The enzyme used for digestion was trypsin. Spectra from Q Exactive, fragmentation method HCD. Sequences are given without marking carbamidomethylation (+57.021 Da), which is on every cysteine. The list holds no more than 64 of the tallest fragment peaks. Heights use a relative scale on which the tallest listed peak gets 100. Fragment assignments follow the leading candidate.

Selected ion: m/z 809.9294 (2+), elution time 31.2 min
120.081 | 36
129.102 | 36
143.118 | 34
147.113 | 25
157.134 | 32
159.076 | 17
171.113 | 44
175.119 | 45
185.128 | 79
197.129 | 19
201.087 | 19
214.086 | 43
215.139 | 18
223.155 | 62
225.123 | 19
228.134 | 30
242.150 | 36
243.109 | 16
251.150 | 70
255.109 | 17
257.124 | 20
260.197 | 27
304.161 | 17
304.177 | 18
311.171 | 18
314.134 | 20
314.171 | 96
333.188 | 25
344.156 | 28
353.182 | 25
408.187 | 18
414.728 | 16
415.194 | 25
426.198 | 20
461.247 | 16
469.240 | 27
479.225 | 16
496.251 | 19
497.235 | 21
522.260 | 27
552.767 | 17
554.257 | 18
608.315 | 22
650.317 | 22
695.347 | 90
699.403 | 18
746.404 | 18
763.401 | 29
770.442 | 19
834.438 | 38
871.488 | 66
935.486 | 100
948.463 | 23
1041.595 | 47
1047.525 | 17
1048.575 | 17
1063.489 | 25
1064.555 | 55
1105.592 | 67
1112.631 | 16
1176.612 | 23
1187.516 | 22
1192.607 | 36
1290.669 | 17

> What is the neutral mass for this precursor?
From (m/z − 1.00728) × 2 we get 1617.844 Da.

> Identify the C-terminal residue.
K, lysine.

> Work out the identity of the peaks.
935.486 (y_8+), 1105.592 (y_10+), 871.488 (y_8-CH4SO+), 1041.595 (y_10-CH4SO+), 171.113 (b_2+), 834.438 (y_7+), 129.102 (y_1-H2O+), 242.150 (int AGI), 143.118 (a_2+), 228.134 (b_3+), 763.401 (y_6+), 344.156 (int AGTN), 260.197 (y_2+), 522.260 (y_4+), 147.113 (y_1+), 650.317 (y_5+), 497.235 (b_6-NH3+), 426.198 (b_5-NH3+), 496.251 (b_6-H2O+), 770.442 (y_7-CH4SO+), 699.403 (y_6-CH4SO+), 311.171 (b_4-H2O+), 554.257 (b_7-NH3+), 1048.575 (y_9+), 1290.669 (y_12+), 1112.631 (y_11-CH4SO+), 243.109 (int NAG)

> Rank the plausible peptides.
VAGTNAGITALQM[Oxidation]DIK
Posterior probability: 0.99

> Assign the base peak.
m/z 935.486, ion y_8+, the last 8 residues (TALQMDIK), charge 1+.

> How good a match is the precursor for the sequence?
Calc. m/z 809.9271, error +2.9 ppm.

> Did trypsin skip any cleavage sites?
No missed cleavages.